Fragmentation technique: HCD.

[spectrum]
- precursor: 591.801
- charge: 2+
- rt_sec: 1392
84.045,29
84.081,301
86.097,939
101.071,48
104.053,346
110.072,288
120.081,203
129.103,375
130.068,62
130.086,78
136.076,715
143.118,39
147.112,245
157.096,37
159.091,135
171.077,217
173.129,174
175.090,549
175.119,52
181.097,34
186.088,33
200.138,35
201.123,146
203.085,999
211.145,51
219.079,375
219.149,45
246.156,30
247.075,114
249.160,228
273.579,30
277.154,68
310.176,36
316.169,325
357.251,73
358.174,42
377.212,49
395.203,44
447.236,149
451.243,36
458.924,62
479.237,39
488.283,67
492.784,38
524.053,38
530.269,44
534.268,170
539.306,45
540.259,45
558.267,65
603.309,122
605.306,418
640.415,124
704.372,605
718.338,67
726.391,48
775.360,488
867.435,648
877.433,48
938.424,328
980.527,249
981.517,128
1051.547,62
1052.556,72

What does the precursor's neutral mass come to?
In daltons, 1181.587, from (m/z − 1.00728) × 2.

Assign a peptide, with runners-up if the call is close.
  MALYVASHYK | very high

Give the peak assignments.
84.081 [immonium K-NH3]; 86.097 [immonium L/I]; 104.053 [immonium M]; 110.072 [immonium H]; 129.103 [y1-H2O]; 130.086 [y1-NH3]; 136.076 [immonium Y]; 147.112 [y1]; 175.090 [a2]; 203.085 [b2]; 249.160 [internal-LY-CO]; 277.154 [internal-LY]; 310.176 [y2]; 316.169 [b3]; 395.203 [internal-VASH]; 447.236 [y3]; 479.237 [b4]; 534.268 [y4]; 605.306 [y5]; 704.372 [y6]; 867.435 [y7]; 980.527 [y8]; 1051.547 [y9]; 1052.556 [y9 13C]

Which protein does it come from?
RNA cytidine acetyltransferase (NAT10, Q9H0A0), residues 530 to 539.